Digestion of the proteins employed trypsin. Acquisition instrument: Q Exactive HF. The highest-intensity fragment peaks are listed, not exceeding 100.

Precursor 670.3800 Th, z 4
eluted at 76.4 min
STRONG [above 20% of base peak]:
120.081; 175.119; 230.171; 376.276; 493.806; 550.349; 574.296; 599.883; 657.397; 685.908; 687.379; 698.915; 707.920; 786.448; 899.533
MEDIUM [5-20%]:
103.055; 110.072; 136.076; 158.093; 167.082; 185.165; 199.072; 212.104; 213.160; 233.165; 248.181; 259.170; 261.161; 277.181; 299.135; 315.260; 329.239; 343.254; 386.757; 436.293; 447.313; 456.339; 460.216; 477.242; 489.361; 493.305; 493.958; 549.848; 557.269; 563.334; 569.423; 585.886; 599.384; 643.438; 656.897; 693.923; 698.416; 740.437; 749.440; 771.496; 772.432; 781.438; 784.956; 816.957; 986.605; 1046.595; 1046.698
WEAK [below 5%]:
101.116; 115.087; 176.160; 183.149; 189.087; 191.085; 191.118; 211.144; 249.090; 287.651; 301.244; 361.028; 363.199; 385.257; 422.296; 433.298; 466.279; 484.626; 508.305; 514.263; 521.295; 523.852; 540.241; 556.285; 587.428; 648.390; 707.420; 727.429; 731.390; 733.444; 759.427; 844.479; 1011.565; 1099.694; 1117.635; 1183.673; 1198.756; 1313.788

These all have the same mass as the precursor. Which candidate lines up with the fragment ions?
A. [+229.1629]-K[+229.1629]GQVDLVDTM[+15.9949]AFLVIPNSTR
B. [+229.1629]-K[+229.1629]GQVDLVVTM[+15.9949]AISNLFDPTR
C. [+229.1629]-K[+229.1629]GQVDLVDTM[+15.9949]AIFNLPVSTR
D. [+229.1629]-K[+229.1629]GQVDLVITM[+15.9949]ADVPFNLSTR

Best fit: A
Ion matches (b and y): 24 for A, 10 for B, 19 for C and 11 for D.

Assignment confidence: very high
What each peak is: {"175.119": "y1", "363.199": "y3", "477.242": "y4", "574.296": "y5", "287.651": "y5(2+)", "687.379": "y6", "786.448": "y7", "899.533": "y8", "1046.595": "y9", "1117.635": "y10", "587.428": "b1", "386.757": "b3(2+)", "436.293": "b4(2+)", "986.605": "b5", "493.806": "b5(2+)", "1099.694": "b6", "550.349": "b6(2+)", "1198.756": "b7", "599.883": "b7(2+)", "1313.788": "b8", "657.397": "b8(2+)", "707.920": "b9(2+)", "781.438": "b10(2+)", "816.957": "b11(2+)", "158.093": "y1-NH3", "460.216": "y4-NH3", "556.285": "y5-H2O", "557.269": "y5-NH3", "648.390": "b8-H2O(2+)", "698.915": "b9-H2O(2+)", "772.432": "b10-H2O(2+)", "183.149": "internal IP-CO", "185.165": "internal LV-CO", "189.087": "internal ST", "211.144": "internal IP", "212.104": "internal PN", "213.160": "internal LV", "233.165": "internal FL-CO", "249.090": "internal TM[+15.9949]", "261.161": "internal FL", "299.135": "internal PNS", "120.081": "F immonium", "230.171": "tag ion"}